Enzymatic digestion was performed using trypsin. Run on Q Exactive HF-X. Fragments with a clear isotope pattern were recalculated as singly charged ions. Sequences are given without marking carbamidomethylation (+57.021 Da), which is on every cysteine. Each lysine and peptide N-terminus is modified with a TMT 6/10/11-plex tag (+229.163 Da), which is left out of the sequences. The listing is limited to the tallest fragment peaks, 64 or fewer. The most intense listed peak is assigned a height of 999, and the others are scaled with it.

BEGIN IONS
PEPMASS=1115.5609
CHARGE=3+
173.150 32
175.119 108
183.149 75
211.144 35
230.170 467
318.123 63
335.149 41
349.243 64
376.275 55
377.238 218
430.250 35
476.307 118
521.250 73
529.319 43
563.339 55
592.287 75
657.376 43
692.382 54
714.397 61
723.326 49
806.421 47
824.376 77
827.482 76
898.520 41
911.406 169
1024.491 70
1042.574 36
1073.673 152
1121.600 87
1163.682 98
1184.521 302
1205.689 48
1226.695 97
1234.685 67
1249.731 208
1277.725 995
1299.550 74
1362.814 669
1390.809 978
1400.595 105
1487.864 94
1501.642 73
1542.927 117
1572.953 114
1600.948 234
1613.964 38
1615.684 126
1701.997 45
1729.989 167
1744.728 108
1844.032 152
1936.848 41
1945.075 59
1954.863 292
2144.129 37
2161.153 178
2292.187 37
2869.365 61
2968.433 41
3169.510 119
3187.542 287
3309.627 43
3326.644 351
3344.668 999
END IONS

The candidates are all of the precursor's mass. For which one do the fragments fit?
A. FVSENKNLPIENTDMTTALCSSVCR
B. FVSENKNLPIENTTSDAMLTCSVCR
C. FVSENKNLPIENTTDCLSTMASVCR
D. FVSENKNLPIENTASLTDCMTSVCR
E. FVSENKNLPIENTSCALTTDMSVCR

Choose C, FVSENKNLPIENTTDCLSTMASVCR. Looking at matched b and y ions, we get 24 for A, 24 for B, 31 for C, 23 for D and 23 for E.

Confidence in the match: very high
Fragment annotation: 175.119 y1; 183.149 int LP-CO; 211.144 int LP; 230.170 cleaved tag; 318.123 y2-NH3; 335.149 y2; 349.243 a1; 377.238 b1; 476.307 b2; 521.250 y4; 563.339 b3; 592.287 y5; 692.382 b4; 723.326 y6; 806.421 b5; 824.376 y7; 911.406 y8; 1024.491 y9; 1163.682 b6; 1184.521 y10; 1249.731 a7; 1277.725 b7; 1299.550 y11; 1362.814 a8; 1390.809 b8; 1400.595 y12; 1487.864 b9; 1501.642 y13; 1572.953 a10; 1600.948 b10; 1615.684 y14; 1701.997 a11; 1729.989 b11; 1744.728 y15; 1844.032 b12; 1936.848 y17-H2O; 1945.075 b13; 1954.863 y17; 2144.129 b15-NH3; 2161.153 b15; 2869.365 y23; 2968.433 y24; 3344.668 precursor